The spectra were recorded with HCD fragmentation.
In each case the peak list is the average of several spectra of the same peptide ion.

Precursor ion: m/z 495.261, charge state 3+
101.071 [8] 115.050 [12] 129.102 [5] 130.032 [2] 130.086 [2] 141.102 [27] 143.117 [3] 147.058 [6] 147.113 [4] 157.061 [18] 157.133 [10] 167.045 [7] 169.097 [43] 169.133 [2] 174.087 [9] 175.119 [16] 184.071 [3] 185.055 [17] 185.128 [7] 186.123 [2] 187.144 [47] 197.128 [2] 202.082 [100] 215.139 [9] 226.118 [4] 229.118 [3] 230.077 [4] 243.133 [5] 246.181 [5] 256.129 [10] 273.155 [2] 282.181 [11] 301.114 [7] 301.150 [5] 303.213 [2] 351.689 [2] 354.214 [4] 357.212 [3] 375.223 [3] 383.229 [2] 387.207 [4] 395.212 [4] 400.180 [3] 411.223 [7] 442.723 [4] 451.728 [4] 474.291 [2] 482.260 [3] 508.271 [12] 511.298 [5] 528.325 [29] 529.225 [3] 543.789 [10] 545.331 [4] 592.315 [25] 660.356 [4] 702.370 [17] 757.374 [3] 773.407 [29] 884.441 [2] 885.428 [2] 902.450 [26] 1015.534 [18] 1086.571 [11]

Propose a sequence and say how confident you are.
SNVPALEACPQK(+71.04)R 0.99

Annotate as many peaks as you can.
101.071 is imm(Q), 141.102 is internal PA-CO, 157.133 is internal AL-CO, 169.097 is internal PA, 169.133 is internal VP-CO, 174.087 is a2, 175.119 is y1, 184.071 is b2-H2O, 185.055 is b2-NH3, 185.128 is internal AL, 197.128 is internal VP, 202.082 is b2, 215.139 is internal LE-CO, 226.118 is internal PQ, 243.133 is internal LE, 273.155 is a3, 282.181 is internal PAL, 301.150 is b3, 351.689 is y5++, 387.207 is y6++, 395.212 is y10+++, 411.223 is internal PALE, 442.723 is y7-H2O++, 451.728 is y7++, 482.260 is internal PALEA, 508.271 is y8++, 543.789 is y9++, 592.315 is y10++, 702.370 is y5, 773.407 is y6, 884.441 is y7-H2O, 902.450 is y7, 1015.534 is y8, 1086.571 is y9